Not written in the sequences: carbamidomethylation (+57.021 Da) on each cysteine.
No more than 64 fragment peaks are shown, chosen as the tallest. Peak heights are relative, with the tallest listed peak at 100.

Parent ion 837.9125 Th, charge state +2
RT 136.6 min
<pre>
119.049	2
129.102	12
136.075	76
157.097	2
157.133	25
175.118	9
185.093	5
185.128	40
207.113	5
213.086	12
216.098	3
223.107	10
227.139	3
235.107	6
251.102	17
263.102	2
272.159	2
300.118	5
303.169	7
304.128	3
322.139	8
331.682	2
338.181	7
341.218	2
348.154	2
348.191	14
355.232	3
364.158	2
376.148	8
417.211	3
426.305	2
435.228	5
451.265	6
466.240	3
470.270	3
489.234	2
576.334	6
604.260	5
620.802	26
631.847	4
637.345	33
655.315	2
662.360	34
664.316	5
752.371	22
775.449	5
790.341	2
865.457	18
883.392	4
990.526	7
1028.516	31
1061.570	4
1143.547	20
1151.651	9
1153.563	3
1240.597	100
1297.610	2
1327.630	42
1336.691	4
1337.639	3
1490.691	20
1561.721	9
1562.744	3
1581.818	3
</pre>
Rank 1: IAYSPDYLDWLYR (confident, 99%)
Precursor error: +0.9 ppm
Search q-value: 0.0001
Peak assignments: 136.075 = imm(Y) | 157.097 = SP-CO internal | 157.133 = a2 | 175.118 = y1 | 185.093 = SP internal | 185.128 = b2 | 207.113 = AY-CO internal | 213.086 = PD internal | 223.107 = YS-CO internal | 235.107 = AY internal | 251.102 = YS internal | 300.118 = SPD internal | 304.128 = AYS-H2O internal | 322.139 = AYS internal | 338.181 = y2 | 348.154 = YSP internal | 348.191 = b3 | 376.148 = PDY internal | 417.211 = b4-H2O | 451.265 = y3 | 489.234 = PDYL internal | 604.260 = PDYLD internal | 620.802 = y9++ | 637.345 = y4 | 655.315 = y10-H2O++ | 664.316 = y10++ | 752.371 = y5 | 790.341 = PDYLDW internal | 865.457 = y6 | 1028.516 = y7 | 1143.547 = y8 | 1240.597 = y9 | 1327.630 = y10 | 1337.639 = b11 | 1490.691 = y11 | 1561.721 = y12

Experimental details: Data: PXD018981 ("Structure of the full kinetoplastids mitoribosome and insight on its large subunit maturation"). The study covers Leishmania tarentolae and Trypanosoma cruzi cruzi. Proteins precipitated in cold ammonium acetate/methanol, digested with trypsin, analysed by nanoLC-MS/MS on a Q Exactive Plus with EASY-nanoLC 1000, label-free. enzyme=trypsin.